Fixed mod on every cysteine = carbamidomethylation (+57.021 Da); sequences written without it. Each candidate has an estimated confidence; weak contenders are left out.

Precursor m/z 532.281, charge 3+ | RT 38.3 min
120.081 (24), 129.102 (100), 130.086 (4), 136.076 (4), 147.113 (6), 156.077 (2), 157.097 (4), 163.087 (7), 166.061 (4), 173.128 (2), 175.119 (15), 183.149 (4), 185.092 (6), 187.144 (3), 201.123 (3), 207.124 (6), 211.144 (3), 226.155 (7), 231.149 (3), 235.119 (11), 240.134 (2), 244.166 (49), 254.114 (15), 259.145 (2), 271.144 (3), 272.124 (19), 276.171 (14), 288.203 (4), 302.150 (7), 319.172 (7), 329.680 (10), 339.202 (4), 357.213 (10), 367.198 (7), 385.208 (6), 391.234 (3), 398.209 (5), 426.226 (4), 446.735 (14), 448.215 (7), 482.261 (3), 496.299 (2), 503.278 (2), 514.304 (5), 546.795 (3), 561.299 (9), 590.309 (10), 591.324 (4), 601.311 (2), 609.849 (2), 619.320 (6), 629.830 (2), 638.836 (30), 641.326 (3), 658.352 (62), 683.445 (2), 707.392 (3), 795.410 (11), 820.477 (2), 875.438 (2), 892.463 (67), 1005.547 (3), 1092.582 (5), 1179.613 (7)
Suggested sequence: (+43.01)-FKPSSLPHPLEGSR
Posterior probability: 99%
Mods: carbamylation on the N-terminus; Chemical formula: C71H111N21O21; Share of listed intensity explained: 63%; Protein: Opioid growth factor receptor (OGFR, Q9NZT2); Species: Homo sapiens; Neutral mass: 1593.821 Da; Order not fixed by the main ion series: F1-K2, G12-S13
Identified fragments:
120.081 24 immonium F
129.102 100 none
130.086 4 none
136.076 4 none
147.113 6 none
156.077 2 none
157.097 4 int. PS-28
163.087 7 a1
166.061 4 none
173.128 2 int. SL-28
175.119 15 y1
183.149 4 int. LP-28
185.092 6 int. PS
187.144 3 none
201.123 3 int. SL
207.124 6 int. PH-28
211.144 3 int. LP
226.155 7 int. KP
231.149 3 none
235.119 11 int. PH
240.134 2 none
244.166 49 none
254.114 15 int. PSS-18
259.145 2 none
271.144 3 none
272.124 19 int. PSS
276.171 14 none
288.203 4 none
302.150 7 b2-17
319.172 7 b2
329.680 10 y6^2
339.202 4 none
357.213 10 none
367.198 7 none
385.208 6 int. PSSL
391.234 3 none
398.209 5 y7^2
426.226 4 y12^3
446.735 14 y8^2
448.215 7 y4
482.261 3 int. PSSLP
496.299 2 none
503.278 2 y9^2
514.304 5 none
546.795 3 y10^2
561.299 9 y5
590.309 10 y11^2
591.324 4 none
601.311 2 none
609.849 2 none
619.320 6 int. PSSLPH
629.830 2 b11-18^2
638.836 30 b11^2
641.326 3 y6-17
658.352 62 y6
683.445 2 none
707.392 3 none
795.410 11 y7
820.477 2 none
875.438 2 y8-17
892.463 67 y8
1005.547 3 y9
1092.582 5 y10
1179.613 7 y11

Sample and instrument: The sample originates from Homo sapiens. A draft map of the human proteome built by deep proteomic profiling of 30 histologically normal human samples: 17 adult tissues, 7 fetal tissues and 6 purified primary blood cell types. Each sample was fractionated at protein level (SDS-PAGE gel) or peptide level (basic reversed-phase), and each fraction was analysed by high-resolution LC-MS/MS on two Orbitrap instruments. The sample: clinical group: histologically normal; time: adult; material: natural killer cells; extract: basic reversed-phase peptide fractionation; method: basic reversed-phase fractionation, LTQ Orbitrap Elite; fraction: 02. Digest: trypsin. Fragmented using HCD.